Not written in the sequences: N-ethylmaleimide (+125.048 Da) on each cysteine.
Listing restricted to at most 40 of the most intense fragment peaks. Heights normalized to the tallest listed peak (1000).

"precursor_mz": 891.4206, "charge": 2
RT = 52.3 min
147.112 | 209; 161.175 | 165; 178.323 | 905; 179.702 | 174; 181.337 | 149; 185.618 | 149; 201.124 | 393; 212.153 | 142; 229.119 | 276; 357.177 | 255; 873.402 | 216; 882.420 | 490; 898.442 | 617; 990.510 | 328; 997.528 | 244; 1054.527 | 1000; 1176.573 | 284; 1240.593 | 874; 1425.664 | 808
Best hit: DLQGQGEGVM(+15.99)DYNLVK
Chance of being right: 90%
Alternative assignments: none found
Molecular formula: C75H120N20O28S
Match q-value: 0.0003
Organism: Rhodotorula toruloides
Identified fragments: 147.11 = y1 | 201.12 = a2 | 229.12 = b2 | 357.18 = b3 | 882.42 = precursor-18^2 | 898.44 = y7 | 1054.53 = y9 | 1240.59 = y11 | 1425.66 = y13

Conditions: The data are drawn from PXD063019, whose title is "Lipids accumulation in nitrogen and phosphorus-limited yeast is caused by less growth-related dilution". Species listed for the study: Yarrowia lipolytica and Rhodotorula toruloides. Digestion was done with trypsin. The method of fragmentation was HCD.